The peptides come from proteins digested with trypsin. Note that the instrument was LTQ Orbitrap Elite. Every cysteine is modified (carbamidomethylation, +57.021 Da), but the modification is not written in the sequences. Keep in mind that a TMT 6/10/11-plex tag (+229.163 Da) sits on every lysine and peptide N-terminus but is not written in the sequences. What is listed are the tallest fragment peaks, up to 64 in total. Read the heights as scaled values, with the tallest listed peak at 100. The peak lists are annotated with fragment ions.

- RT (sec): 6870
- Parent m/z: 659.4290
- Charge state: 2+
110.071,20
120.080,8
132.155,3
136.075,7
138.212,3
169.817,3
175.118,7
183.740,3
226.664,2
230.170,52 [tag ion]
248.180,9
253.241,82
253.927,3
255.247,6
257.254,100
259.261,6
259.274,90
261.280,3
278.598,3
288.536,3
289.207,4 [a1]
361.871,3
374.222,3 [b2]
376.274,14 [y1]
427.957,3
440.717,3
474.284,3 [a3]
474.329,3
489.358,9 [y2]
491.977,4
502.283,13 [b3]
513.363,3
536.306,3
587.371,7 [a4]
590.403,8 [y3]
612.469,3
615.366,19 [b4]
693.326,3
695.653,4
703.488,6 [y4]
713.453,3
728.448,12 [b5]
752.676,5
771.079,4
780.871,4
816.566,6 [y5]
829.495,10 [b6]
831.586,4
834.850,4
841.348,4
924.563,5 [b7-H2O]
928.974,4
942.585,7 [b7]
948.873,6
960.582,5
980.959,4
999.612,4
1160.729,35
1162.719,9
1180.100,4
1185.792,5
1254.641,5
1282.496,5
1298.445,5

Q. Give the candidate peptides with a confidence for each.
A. SGQLITLK - 0.99

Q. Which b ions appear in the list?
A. b2, b3, b4, b5, b6 and b7.

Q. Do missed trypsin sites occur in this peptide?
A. Missed cleavages: none.

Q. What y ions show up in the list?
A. y1, y2, y3, y4 and y5.

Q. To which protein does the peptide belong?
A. Dystonin (MGAL_10B065686, A0A8B6GZS7), residues 2582 to 2589.